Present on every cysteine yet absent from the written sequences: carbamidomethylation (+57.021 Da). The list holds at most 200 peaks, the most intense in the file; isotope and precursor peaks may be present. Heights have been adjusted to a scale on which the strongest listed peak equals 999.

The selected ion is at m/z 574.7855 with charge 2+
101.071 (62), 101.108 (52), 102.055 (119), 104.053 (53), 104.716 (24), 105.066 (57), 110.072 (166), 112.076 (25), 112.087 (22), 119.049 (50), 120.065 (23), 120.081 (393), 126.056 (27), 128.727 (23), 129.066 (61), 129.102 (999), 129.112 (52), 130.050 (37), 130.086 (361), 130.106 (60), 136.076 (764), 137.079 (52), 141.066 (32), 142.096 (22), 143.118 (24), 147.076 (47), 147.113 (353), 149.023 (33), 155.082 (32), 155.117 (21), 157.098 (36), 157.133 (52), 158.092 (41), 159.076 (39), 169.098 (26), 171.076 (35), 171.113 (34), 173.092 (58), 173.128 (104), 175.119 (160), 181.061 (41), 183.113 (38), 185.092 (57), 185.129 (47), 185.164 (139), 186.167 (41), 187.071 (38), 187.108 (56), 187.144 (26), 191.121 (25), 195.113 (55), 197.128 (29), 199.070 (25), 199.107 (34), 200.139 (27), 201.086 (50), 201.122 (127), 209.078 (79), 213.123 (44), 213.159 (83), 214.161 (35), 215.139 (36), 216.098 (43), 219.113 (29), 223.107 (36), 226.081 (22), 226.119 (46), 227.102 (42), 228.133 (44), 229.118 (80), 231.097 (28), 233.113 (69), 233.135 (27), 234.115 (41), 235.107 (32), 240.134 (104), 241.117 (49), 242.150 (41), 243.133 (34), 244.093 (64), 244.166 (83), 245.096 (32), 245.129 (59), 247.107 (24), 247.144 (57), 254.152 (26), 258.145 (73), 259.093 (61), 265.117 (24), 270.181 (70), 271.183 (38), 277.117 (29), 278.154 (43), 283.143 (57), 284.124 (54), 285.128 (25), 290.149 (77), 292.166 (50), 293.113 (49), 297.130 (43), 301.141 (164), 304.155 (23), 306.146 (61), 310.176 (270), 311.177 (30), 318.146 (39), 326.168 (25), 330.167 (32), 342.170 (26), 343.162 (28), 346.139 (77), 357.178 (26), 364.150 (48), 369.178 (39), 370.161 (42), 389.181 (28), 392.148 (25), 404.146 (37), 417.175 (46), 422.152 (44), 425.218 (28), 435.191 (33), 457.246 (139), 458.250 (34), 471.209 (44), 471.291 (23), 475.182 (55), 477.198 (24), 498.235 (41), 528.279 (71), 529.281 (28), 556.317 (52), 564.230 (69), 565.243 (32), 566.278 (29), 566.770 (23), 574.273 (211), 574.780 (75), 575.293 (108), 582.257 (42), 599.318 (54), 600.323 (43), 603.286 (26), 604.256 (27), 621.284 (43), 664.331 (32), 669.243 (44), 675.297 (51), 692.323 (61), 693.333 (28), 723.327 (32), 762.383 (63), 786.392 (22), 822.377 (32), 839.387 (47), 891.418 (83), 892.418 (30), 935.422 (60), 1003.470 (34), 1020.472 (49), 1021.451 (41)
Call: KEEYAAFYK
Certainty: 0.99
Modified residues: none
Calculated monoisotopic mass: 1147.5550 Da
Precursor error: +1.3 ppm
Intensity explained: 48%
Bond coverage: 8 of 8
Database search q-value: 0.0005
Measured neutral mass: 1147.556 Da
Residues whose order the peaks leave open: none
Fragment assignments: 147.113 -> y1 +K, 310.176 -> y2 +Y, 457.246 -> y3 +F, 528.279 -> y4 +A, 599.318 -> y5 +A, 762.383 -> y6 +Y, 891.418 -> y7 +E, 1020.472 -> y8 +E, 258.145 -> b2 +KE, 621.284 -> b5 +EYA, 692.323 -> b6 +A, 839.387 -> b7 +F, 129.102 -> y1-H2O, 130.086 -> y1-NH3, 292.166 -> y2-H2O, 240.134 -> b2-H2O, 241.117 -> b2-NH3, 369.178 -> b3-H2O, 370.161 -> b3-NH3, 603.286 -> b5-H2O, 604.256 -> b5-NH3, 675.297 -> b6-NH3, 822.377 -> b7-NH3, 101.108 -> a1, 664.331 -> a6, 566.278 -> p-NH3++, 574.780 -> p++, 290.149 -> int. AAF, 306.146 -> int. YAA, 346.139 -> int. EYA-H2O, 364.150 -> int. EYA, 404.146 -> int. EEY-H2O, 422.152 -> int. EEY, 102.055 -> imm. E, 120.081 -> imm. F, 136.076 -> imm. Y, 137.079 -> imm. Y iso1, 311.177 -> y2 iso1, 458.250 -> y3 iso1, 529.281 -> y4 iso1, 600.323 -> y5 iso1, 693.333 -> b6 iso1, 892.418 -> y7 iso1

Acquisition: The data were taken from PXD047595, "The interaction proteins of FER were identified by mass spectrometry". The biological material was derived from Arabidopsis thaliana. Experimental condition: genotype: FER-GFP transgenic; treatment: FER-GFP pull-down. Digestion was done with trypsin. Note that the data were acquired on Q Exactive Plus with HCD fragmentation.